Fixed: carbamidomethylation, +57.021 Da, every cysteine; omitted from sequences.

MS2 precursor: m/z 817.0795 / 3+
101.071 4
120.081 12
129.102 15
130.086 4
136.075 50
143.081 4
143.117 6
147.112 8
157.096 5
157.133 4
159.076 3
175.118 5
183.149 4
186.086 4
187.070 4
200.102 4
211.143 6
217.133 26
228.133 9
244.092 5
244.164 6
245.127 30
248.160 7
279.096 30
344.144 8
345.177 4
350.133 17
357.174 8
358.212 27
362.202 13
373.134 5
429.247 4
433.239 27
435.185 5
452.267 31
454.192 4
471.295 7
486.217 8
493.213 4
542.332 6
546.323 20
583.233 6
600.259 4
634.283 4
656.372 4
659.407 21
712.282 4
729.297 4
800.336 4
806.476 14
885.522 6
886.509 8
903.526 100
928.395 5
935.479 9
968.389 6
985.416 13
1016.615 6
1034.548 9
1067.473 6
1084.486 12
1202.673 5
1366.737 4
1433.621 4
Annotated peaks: y1 147.112 | y2 248.160 | y3 362.202 | y4 433.239 | y5 546.323 | y6 659.407 | y7 806.476 | y8 903.526 | y8^2 452.267 | y9 1016.615 | y11 1202.673 | b3 228.133 | b4 357.174 | b6 600.259 | b7 729.297 | b8 800.336 | b9 928.395 | b10 985.416 | b11 1084.486 | b14 1433.621 | y1-H2O 129.102 | y1-NH3 130.086 | y3-NH3 345.177 | y8-H2O 885.522 | b5-NH3 454.192 | b6-NH3 583.233 | b7-NH3 712.282 | b10-NH3 968.389 | internal GV 157.096 | internal DA-CO 159.076 | internal LP-CO 183.149 | internal QG 186.086 | internal DA 187.070 | internal AQ 200.102 | internal LP 211.143 | internal PF-CO 217.133 | internal EN 244.092 | internal PF 245.127 | internal YD 279.096 | internal YDA 350.133 | internal LPF 358.212 | internal ENE 373.134 | internal ALPF 429.247 | internal GVYD 435.185 | internal LPFL 471.295 | internal LENE 486.217 | internal PFLIA 542.332 | internal PFLIAN 656.372 | immonium Q 101.071 | immonium F 120.081 | immonium Y 136.075
Interpretation: GGLENEEAQGVYDALPFLIANTK (confident, 99%)
Chemical formula: C109H169N27O37
Explained intensity: 89%
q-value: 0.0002
Neutral mass: 2448.217 Da

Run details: Proteins were digested with trypsin. The spectra come from Q Exactive HF, and fragmentation was by HCD.